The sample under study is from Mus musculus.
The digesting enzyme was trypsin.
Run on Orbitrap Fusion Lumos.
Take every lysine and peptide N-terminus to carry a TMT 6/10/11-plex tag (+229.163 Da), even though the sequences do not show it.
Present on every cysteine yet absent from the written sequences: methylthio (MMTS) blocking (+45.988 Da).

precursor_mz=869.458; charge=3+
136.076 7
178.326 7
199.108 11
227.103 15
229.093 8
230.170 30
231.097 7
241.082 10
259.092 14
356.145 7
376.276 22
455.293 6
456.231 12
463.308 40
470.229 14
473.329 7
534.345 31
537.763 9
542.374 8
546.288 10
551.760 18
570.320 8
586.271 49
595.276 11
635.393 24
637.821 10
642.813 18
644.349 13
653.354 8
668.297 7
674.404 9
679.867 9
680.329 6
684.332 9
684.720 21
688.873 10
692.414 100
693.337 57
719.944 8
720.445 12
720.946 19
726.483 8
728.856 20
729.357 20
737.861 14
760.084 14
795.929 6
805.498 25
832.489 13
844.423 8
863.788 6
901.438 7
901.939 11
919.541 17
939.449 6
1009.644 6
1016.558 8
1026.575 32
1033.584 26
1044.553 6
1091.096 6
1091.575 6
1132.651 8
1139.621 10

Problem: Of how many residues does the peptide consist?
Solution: The peptide is 20 residues long.

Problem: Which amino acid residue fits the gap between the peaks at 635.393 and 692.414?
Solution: Measured gap 57.021 versus residue mass 57.021: a match to glycine (G).

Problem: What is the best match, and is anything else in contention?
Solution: RS[Phospho]DTGLYSITAVNNLGTASK
Posterior probability: 95%
Not ruled out: RSDT[Phospho]GLYSITAVNNLGTASK (confidence 5%)

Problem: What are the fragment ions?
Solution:
- y1, 376.276
- y2, 463.308
- y3, 534.345
- y4, 635.393
- y5, 692.414
- y6, 805.498
- y7, 919.541
- y8, 1033.584
- y9, 1132.651
- b3, 668.297
- b6, 939.449
- b6^2, 470.229
- b7^2, 551.760
- b8^2, 595.276
- b11^2, 737.861
- b13^2, 844.423
- b14^2, 901.438
- y5-18, 674.404
- y8-17, 1016.558
- b2-98, 455.293
- b3-98, 570.320
- b8-98, 1091.575
- b8-98^2, 546.288
- b8-18^2, 586.271
- b9-18^2, 642.813
- b10-98^2, 653.354
- b10-18^2, 693.337
- b11-98^2, 688.873
- b11-18^2, 728.856
- precursor-17^3, 863.788
- int. NN, 229.093
- immonium Y, 136.076
- intact tag, 230.170
- b11-18^2 M+1, 729.357
- b14^2 M+1, 901.939

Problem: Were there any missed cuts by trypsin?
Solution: 1, located after R1.

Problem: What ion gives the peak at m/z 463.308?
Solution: For m/z 463.308, the assignment is y2: the last 2 residues (SK), charge 1+.

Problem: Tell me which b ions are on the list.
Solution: b3, b6, b7, b8, b11, b13 and b14.